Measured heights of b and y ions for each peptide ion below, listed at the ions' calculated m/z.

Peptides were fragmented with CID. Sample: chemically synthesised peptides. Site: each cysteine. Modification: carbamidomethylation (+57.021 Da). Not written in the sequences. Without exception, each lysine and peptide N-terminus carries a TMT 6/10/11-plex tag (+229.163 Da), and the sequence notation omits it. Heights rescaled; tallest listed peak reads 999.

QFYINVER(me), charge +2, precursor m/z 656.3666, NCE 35
189.135 [80] y1
318.177 [20] y2
358.229 [420] b1
417.246 [50] y3
477.756 [60] y7^2
505.297 [310] b2
531.289 [120] y4
644.373 [190] y5
668.361 [480] b3
781.445 [450] b4
807.436 [390] y6
895.488 [509] b5
954.504 [959] y7
994.556 [380] b6
1123.599 [999] b7

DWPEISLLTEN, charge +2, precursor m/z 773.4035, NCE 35
262.103 [62] y2
363.151 [437] y3
476.235 [312] y4
531.276 [125] b2
589.319 [125] y5
676.351 [624] y6
757.372 [187] b4
789.435 [125] y7
870.456 [999] b5
957.488 [281] b6
1015.531 [187] y9
1070.572 [593] b7
1183.656 [937] b8
1284.704 [312] b9

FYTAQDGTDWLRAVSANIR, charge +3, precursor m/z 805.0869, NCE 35
377.239 [50] b1
473.283 [40] y4
500.307 [10] y9^2
540.302 [50] b2
560.315 [50] y5
593.346 [739] y10^2
641.350 [40] b3
650.860 [40] y11^2
659.383 [40] y6
701.383 [40] y12^2
712.387 [70] b4
730.421 [999] y7
787.408 [240] y14^2
840.445 [30] b5
842.420 [40] b12^2
851.437 [10] y15^2
877.939 [20] b13^2
886.522 [50] y8
927.473 [30] b14^2
937.479 [110] y17^2
955.472 [380] b6
970.989 [20] b15^2
999.606 [20] y9
1006.507 [40] b16^2
1012.494 [20] b7
1019.011 [130] y18^2
1063.529 [150] b17^2
1120.071 [120] b18^2
1185.685 [10] y10
1228.568 [200] b9

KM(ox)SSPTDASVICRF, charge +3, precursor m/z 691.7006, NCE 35
454.767 [10] b4^2
611.331 [60] b7^2
670.319 [999] y12^2
796.442 [10] b11^2
852.440 [70] y7
1165.567 [20] y10

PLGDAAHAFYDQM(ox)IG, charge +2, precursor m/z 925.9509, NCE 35
440.307 [30] b2
446.248 [60] b7^2
464.217 [20] y4
481.766 [60] b8^2
497.328 [10] b3
555.301 [100] b9^2
579.244 [10] y5
584.758 [40] y10^2
612.355 [150] b4
636.832 [60] b10^2
677.790 [10] y12^2
683.393 [50] b5
694.346 [240] b11^2
742.308 [40] y6
754.430 [190] b6
758.375 [460] b12^2
762.843 [10] y14^2
831.893 [999] b13^2
888.435 [400] b14^2
889.376 [300] y7
891.489 [200] b7
960.413 [20] y8
962.526 [210] b8
1097.472 [50] y9
1109.594 [190] b9
1168.509 [10] y10
1239.546 [50] y11
1272.657 [120] b10
1387.684 [170] b11
1411.595 [10] y13
1515.743 [30] b12

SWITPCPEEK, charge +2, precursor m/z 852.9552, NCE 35
317.202 [60] b1
376.276 [280] y1
446.226 [20] y5^2
503.282 [220] b2
505.318 [90] y2
616.366 [430] b3
634.361 [10] y3
694.858 [20] y9^2
717.413 [619] b4
731.414 [270] y4
814.466 [30] b5
891.444 [60] y5
974.497 [110] b6
988.497 [999] y6
1071.549 [10] b7
1089.545 [529] y7
1200.592 [100] b8
1202.629 [220] y8
1329.635 [130] b9
1388.708 [100] y9